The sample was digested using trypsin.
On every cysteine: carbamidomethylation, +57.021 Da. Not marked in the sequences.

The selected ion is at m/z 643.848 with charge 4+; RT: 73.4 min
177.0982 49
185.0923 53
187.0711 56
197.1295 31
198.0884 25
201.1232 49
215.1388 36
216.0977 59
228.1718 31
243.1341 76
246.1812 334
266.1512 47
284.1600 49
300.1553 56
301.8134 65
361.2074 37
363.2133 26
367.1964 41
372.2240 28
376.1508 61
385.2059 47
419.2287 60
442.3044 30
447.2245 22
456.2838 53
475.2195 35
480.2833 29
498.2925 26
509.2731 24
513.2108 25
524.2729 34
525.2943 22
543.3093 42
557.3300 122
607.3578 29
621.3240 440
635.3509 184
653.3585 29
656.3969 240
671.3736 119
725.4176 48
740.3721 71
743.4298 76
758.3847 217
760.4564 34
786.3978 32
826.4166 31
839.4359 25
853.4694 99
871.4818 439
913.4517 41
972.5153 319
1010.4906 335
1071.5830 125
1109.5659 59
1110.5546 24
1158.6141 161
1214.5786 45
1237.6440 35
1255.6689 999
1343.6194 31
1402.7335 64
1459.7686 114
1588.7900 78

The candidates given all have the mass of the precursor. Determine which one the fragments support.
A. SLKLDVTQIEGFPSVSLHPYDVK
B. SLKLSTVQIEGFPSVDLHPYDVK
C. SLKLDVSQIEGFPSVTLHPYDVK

Answer: C
Matches (b and y ions) = 10 for A, 8 for B and 19 for C.

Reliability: 0.99
Peak annotations:
1255.67,y11
621.32,y5
871.48,b8
246.18,y2
972.52,y8
656.40,b6
758.38,y6
635.35,internal-PSVTLH
1158.61,y10
1071.58,y9
557.33,b5
1459.77,y13
853.47,b8-H2O
1588.79,y14
743.43,b7
243.13,internal-IE
740.37,y6-H2O
1402.73,y12
376.15,internal-PYD
419.23,y11³⁺
216.10,internal-SQ
187.07,internal-EG
300.16,internal-IEG
456.28,internal-KLDV
185.09,internal-PS
201.12,b2
284.16,internal-PSV
725.42,b7-H2O
385.21,internal-PSVT
266.15,internal-PSV-H2O
361.21,y3
215.14,internal-TL
1237.64,y11-H2O
475.22,internal-PYDV
524.27,y4
786.40,y14-NH3²⁺
197.13,internal-TL-H2O
228.17,y2-H2O
442.30,b4
363.21,b7-H2O²⁺
498.29,internal-PSVTL
198.09,internal-SQ-H2O
513.21,internal-HPYD
447.22,internal-IEGF